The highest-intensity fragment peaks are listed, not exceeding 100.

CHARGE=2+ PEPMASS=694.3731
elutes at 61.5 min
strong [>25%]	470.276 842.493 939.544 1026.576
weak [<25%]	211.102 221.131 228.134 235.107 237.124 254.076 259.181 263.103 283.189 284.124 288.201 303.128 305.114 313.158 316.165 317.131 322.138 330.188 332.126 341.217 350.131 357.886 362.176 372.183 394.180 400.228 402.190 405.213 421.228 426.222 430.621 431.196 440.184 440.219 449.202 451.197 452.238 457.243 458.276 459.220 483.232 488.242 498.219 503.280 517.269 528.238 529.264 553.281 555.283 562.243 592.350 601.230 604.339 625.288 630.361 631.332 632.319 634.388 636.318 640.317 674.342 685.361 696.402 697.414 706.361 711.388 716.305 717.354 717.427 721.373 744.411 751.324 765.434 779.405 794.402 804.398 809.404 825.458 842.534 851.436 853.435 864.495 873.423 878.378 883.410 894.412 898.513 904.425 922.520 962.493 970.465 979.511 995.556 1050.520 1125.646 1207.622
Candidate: N(deam)FVSPPNMIVIR, favoured
Measured neutral mass: 1386.732 Da
Peak identities: y8 939.544, y9 1026.576, y8^2+ 470.276, y7 842.493, a2 235.107, b2 263.103, y10 1125.646, y2 288.201, b4 449.202, y8-17 922.520, y7-17 825.458, b4-18 431.196, internal PPNMI 553.281

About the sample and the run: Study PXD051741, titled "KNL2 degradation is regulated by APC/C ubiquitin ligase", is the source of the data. The analysed material came from Arabidopsis thaliana. Experimental condition: extract: IgG bead affinity purification, in-gel tryptic digest. The sample was digested using trypsin. The instrument in this experiment was maXis.